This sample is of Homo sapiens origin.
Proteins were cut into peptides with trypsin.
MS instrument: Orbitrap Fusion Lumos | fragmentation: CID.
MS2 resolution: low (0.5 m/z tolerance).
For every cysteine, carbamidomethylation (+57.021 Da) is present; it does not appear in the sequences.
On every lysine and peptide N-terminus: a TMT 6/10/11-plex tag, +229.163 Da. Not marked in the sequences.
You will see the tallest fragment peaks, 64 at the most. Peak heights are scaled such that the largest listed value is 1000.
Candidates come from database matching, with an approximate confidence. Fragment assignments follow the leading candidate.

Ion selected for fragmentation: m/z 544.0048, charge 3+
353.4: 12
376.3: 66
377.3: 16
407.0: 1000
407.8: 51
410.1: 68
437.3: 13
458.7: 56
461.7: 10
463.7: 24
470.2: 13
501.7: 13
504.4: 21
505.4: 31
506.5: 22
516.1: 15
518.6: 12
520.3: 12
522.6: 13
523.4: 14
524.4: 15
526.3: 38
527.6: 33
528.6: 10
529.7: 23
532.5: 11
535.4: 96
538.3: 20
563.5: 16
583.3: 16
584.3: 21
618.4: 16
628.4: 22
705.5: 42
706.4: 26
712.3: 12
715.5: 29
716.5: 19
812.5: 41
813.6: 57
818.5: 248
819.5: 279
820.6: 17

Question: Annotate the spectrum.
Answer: y5²⁺ 407.0; b5 818.5; y1 376.3; b4 705.5; y5 812.5; y2 505.4; y4 715.5; y1 M+1 377.3

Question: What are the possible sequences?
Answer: LYAQIPPIEK (prob. 0.99)

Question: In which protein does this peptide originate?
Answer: Dynein axonemal light chain 1 (DNAL1, Q4LDG9), residues 30 to 39.

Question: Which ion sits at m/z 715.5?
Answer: The ion y4 gives the peak at m/z 715.5; it corresponds to the last 4 residues (PIEK), charge 1+.

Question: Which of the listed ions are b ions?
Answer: b4 and b5.

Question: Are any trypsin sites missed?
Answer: No, none.